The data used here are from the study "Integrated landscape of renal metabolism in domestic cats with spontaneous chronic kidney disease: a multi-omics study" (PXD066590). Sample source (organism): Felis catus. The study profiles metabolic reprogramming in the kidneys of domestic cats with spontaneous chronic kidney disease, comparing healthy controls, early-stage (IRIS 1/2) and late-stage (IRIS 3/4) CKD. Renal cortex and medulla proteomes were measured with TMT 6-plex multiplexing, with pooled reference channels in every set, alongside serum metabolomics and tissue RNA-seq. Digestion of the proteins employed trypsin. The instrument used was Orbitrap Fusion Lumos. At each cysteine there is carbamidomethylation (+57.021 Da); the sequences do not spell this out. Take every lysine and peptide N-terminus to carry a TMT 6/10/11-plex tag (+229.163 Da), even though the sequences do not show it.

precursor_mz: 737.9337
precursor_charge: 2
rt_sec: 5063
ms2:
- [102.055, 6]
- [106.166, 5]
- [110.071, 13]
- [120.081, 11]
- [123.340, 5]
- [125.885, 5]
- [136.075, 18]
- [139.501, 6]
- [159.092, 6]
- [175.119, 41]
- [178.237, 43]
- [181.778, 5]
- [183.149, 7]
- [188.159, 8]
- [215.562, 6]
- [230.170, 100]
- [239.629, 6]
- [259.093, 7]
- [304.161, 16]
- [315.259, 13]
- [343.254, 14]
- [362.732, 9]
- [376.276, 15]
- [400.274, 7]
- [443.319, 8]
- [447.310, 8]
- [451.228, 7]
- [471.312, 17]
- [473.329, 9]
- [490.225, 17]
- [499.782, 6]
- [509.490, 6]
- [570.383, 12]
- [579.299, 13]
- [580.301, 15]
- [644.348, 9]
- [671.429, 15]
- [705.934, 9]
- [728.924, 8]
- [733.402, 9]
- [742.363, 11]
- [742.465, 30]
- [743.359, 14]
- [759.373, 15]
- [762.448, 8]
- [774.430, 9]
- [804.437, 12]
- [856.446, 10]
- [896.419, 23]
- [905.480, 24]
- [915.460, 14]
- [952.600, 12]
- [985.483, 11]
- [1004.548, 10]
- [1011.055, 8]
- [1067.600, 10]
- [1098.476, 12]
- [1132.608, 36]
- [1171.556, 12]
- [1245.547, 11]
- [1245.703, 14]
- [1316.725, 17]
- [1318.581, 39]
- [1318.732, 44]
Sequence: IGAVTAPIYNAR, firm, 99%
Modifications: only the fixed ones; Calculated monoisotopic mass: 1473.8507 Da; Backbone bonds with an ion: 8 of 11; Measured neutral mass: 1473.853 Da
Assigned peaks: [(136.08, "imm Y"), (175.12, "y1"), (230.17, "tag ion"), (315.26, "a1"), (343.25, "b1"), (400.27, "b2"), (443.32, "a3"), (471.31, "b3"), (570.38, "b4"), (671.43, "b5"), (728.92, "precursor-H2O++"), (733.40, "y6"), (742.47, "b6"), (804.44, "y7"), (905.48, "y8"), (952.60, "b8"), (1004.55, "y9"), (1132.61, "y11")]